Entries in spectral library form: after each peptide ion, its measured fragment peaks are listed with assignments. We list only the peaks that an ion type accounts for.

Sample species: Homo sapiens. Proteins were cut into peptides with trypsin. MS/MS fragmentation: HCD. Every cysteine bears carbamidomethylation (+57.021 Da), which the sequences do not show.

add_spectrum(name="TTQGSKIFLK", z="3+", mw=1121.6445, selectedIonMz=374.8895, data={101.071: (13, "Q immonium"), 120.081: (43, "F immonium"), 129.102: (96, "y1-H2O"), 130.086: (100, "y1-NH3"), 147.113: (63, "y1"), 175.107: (28, "a2"), 185.092: (10, "b2-H2O"), 203.102: (11, "b2"), 230.113: (13, "int TQ"), 233.165: (16, "int IF-CO"), 260.197: (27, "y2"), 261.159: (14, "int IF"), 407.264: (31, "y3"), 451.776: (12, "y8-H2O++"), 452.272: (26, "y8-NH3++"), 520.350: (15, "y4"), 792.495: (22, "y7")})
Conf.: 99%

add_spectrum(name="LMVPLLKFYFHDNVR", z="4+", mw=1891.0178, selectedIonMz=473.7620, data={110.072: (8, "H immonium"), 120.081: (10, "F immonium"), 175.119: (11, "y1"), 217.138: (100, "a2"), 245.132: (39, "b2"), 310.212: (4, "int VPL"), 320.664: (3, "y5++"), 324.229: (19, "int PLL"), 388.232: (26, "y3"), 503.261: (31, "y4"), 549.264: (4, "y8++"), 599.399: (3, "int PLLKF"), 640.318: (25, "y5"), 669.855: (9, "y10++"), 774.925: (20, "y12++"), 787.386: (20, "y6"), 950.453: (12, "y7"), 1097.531: (23, "y8")})
Conf.: 99%

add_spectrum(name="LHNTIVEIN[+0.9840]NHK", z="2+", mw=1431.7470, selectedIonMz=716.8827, data={129.102: (18, "y1-H2O"), 130.087: (6, "y1-NH3"), 147.113: (11, "y1"), 223.156: (21, "a2"), 251.150: (100, "b2"), 252.110: (12, "int HN"), 266.161: (6, "y2-H2O"), 284.174: (9, "y2"), 365.193: (19, "b3"), 398.215: (24, "y3"), 448.232: (7, "b4-H2O"), 466.242: (15, "b4"), 495.233: (6, "y4-H2O"), 513.242: (26, "y4"), 551.331: (6, "a5"), 561.314: (7, "b5-H2O"), 579.328: (12, "b5"), 626.330: (13, "y5"), 651.831: (11, "y11-NH3++"), 660.333: (15, "y11++"), 708.370: (12, "parent-NH3++"), 755.372: (10, "y6"), 807.430: (6, "b7"), 836.434: (6, "y7-H2O"), 854.440: (23, "y7"), 967.523: (11, "y8"), 1068.574: (15, "y9"), 1164.612: (10, "y10-H2O"), 1165.599: (15, "y10-NH3"), 1182.613: (35, "y10")})
Conf.: 95%